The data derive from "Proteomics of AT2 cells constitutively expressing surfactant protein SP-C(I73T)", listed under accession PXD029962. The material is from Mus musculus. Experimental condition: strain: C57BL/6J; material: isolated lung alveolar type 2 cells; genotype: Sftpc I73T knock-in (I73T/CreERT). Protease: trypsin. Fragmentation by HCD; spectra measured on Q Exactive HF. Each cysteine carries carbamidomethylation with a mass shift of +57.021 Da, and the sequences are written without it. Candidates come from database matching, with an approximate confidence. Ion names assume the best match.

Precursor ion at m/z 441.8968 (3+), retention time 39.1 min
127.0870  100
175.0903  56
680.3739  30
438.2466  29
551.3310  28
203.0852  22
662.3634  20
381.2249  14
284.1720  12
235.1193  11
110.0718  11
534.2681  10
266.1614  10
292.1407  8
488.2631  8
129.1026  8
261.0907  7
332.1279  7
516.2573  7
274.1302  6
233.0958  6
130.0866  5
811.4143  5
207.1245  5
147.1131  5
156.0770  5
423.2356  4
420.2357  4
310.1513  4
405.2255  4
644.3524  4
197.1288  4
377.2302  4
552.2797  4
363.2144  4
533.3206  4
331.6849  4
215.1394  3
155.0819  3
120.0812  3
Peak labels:
| m/z | ion |
|---|---|
| 120.0812 | imm(F) |
| 331.6849 | y5-H2O(2+) |
| 405.2255 | y3-H2O |
| 423.2356 | y3 |
| 533.3206 | y4-H2O |
| 551.3310 | y4 |
| 662.3634 | y5-H2O |
| 680.3739 | y5 |
Candidate sequences:
- GLEAICEKFTR (0.90)
Mods: only the fixed ones
Formula: C57H94N16O18S
Theoretical neutral mass: 1322.6653 Da
Matched intensity: 20%
Backbone bonds with an ion: 3 of 10
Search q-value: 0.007
Protein's organism: Mus musculus